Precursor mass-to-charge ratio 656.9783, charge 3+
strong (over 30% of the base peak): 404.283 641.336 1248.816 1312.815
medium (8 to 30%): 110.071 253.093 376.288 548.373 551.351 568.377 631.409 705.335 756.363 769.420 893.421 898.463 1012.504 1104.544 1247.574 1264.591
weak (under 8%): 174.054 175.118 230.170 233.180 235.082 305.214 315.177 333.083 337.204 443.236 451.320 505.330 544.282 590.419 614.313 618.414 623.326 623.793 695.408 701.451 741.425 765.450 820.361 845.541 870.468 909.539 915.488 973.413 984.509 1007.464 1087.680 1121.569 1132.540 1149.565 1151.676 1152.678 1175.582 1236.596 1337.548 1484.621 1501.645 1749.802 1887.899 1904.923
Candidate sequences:
#1 (+304.21)-VFW(+31.99)ENHDPTQGM(+15.99)R: more likely than not, 80%
#2 (+304.21)-VFW(+31.99)ENHDP(+15.99)TQGMR: less likely, 10%
Protein: Mitochondrial peptide methionine sulfoxide reductase (Msra, Q9D6Y7)
Peak labels for the leading candidate: 175.118 [y1] | 705.335 [y6] | 820.361 [y7] | 404.283 [b1] | 551.351 [b2] | 769.420 [b3] | 898.463 [b4] | 1012.504 [b5] | 1149.565 [b6] | 1264.591 [b7] | 315.177 [y3-CH4SO] | 443.236 [y4-CH4SO] | 544.282 [y5-CH4SO] | 641.336 [y6-CH4SO] | 756.363 [y7-CH4SO] | 893.421 [y8-CH4SO] | 1007.464 [y9-CH4SO] | 1501.645 [y12-CH4SO] | 1132.540 [b6-NH3] | 1247.574 [b7-NH3] | 623.793 [b7-H2O++] | 376.288 [a1] | 741.425 [a3] | 870.468 [a4] | 984.509 [a5] | 1121.569 [a6] | 1236.596 [a7] | 110.071 [imm(H)] | 305.214 [whole tag]

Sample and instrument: Species: Mus musculus. Digested with trypsin. The instrument used was Orbitrap Fusion Lumos.